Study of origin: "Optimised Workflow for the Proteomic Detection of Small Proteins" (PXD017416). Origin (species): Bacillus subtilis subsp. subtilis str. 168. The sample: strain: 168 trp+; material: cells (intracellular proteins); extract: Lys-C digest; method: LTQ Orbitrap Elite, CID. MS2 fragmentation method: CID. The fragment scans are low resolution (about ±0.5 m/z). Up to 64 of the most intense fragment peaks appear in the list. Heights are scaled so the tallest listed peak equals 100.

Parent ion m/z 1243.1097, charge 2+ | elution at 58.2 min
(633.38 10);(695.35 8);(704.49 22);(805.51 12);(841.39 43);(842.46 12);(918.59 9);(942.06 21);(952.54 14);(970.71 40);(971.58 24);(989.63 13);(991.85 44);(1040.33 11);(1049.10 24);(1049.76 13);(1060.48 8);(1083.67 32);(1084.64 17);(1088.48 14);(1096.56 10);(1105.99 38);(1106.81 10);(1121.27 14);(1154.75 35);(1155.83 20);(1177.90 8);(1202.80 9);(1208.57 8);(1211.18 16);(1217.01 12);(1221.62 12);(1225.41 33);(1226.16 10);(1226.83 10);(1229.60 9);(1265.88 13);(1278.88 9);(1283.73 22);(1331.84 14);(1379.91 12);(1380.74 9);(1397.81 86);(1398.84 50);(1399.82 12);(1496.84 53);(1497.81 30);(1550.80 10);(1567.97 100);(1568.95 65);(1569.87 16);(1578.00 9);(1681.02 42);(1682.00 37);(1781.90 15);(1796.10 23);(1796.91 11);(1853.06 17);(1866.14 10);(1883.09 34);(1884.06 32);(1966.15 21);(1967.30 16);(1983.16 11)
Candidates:
1) FQIDVSDIAVNEAIEHALDEEK [0.99]
Modifications: none
Formula: C108H169N27O40
Monoisotopic mass: 2484.2020 Da
Matched intensity: 76%
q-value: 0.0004
Protein: Transcription antitermination protein NusB (nusB, P54520)
Position in protein: 15-36
Protein's organism: Bacillus subtilis
Observed mass: 2484.205 Da
Termini: one end was not made by the enzyme
Annotation: 633.38 [y5]; 704.49 [y6]; 970.71 [y8]; 1083.67 [y9]; 1154.75 [y10]; 1283.73 [y11]; 1397.81 [y12]; 1496.84 [y13]; 1567.97 [y14]; 1681.02 [y15]; 1796.10 [y16]; 1883.09 [y17]; 942.06 [y17^2+]; 991.85 [y18^2+]; 1049.10 [y19^2+]; 805.51 [b7]; 918.59 [b8]; 989.63 [b9]; 1202.80 [b11]; 1331.84 [b12]; 1781.90 [b16]; 1853.06 [b17]; 1966.15 [b18]; 952.54 [y8-H2O]; 1040.33 [y19-H2O^2+]; 841.39 [y15^2+ or y7]; 1105.99 [y20^2+ or b20^2+]; 1084.64 [y9 M+1]; 1155.83 [y10 M+1]; 1398.84 [y12 M+1]; 1497.81 [y13 M+1]; 1568.95 [y14 M+1]; 1682.00 [y15 M+1]; 1796.91 [y16 M+1]; 1884.06 [y17 M+1]; 1967.30 [b18 M+1]